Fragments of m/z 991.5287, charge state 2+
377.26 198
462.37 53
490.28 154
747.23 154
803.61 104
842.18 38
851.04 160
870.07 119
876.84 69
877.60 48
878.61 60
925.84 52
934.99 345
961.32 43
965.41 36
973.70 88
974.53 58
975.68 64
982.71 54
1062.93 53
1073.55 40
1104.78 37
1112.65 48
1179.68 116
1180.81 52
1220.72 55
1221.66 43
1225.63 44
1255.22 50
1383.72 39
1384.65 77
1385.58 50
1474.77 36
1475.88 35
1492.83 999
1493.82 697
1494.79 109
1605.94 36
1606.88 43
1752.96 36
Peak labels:
| m/z | ion |
|---|---|
| 377.26 | b3 |
| 462.37 | a4 |
| 490.28 | b4 |
| 747.23 | y14^2 |
| 878.61 | y8 |
| 975.68 | y9-H2O |
| 982.71 | precursor-H2O^2 |
| 1179.68 | y11 |
| 1180.81 | y11 13C |
| 1474.77 | y14-H2O |
| 1492.83 | y14 |
| 1493.82 | y14 13C |
| 1605.94 | y15 |
| 1606.88 | y15 13C |
| 1752.96 | y16 |
Assignment: TQFIPSESVDGTLFSLLK, 0.90
Elemental formula: C91H144N20O29
Theoretical neutral mass: 1981.0408 Da
Backbone bonds with an ion: 5 of 17
Precursor neutral mass: 1981.043 Da

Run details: Source organism: Magallana gigas. Conditions of this sample: material: gill mitochondria; extract: phosphoprotein-enriched mitochondrial proteins. Proteolytic enzyme: trypsin. Fragment masses are of low resolution, good to about 0.5 m/z.